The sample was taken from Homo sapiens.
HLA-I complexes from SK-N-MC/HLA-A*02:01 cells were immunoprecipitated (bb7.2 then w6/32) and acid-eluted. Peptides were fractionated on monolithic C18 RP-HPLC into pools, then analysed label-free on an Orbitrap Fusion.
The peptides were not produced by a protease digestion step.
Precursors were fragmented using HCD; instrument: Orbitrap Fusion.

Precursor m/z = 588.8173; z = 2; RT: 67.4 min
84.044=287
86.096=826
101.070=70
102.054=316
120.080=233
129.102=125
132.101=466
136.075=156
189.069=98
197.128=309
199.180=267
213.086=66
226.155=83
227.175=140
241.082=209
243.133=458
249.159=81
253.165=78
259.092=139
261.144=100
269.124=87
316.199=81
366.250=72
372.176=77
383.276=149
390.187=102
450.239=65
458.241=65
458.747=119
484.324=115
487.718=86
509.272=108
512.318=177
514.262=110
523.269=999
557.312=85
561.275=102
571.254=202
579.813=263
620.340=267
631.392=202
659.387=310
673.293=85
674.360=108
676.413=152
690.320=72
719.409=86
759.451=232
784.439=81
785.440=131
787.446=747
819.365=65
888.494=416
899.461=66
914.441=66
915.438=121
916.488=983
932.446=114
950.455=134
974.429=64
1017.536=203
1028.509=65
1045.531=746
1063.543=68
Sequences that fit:
1) LLREFQEEI (very high)
Modifications: none
Precursor error: +1.2 ppm
Intensity explained: 77%
Bond coverage: 8 of 8
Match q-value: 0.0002
Residues whose order the peaks leave open: none
Labelled peaks:
* 84.044 = imm(E-H2O)
* 86.096 = imm(L/I)
* 101.070 = imm(Q)
* 102.054 = imm(E)
* 120.080 = imm(F)
* 132.101 = y1
* 199.180 = a2
* 227.175 = b2
* 241.082 = int EE-H2O
* 243.133 = y2-H2O
* 259.092 = int EE
* 261.144 = y2
* 366.250 = b3-NH3
* 372.176 = y3-H2O
* 383.276 = b3
* 390.187 = y3
* 450.239 = b7-NH3^2
* 458.747 = b7^2
* 484.324 = a4
* 512.318 = b4
* 514.262 = b8-H2O^2
* 523.269 = b8^2
* 561.275 = int REFQ
* 579.813 = parent-H2O^2
* 631.392 = a5
* 659.387 = b5
* 759.451 = a6
* 787.446 = b6
* 888.494 = a7
* 899.461 = b7-NH3
* 916.488 = b7
* 932.446 = y7-H2O
* 950.455 = y7
* 1017.536 = a8
* 1028.509 = b8-NH3
* 1045.531 = b8
* 1063.543 = y8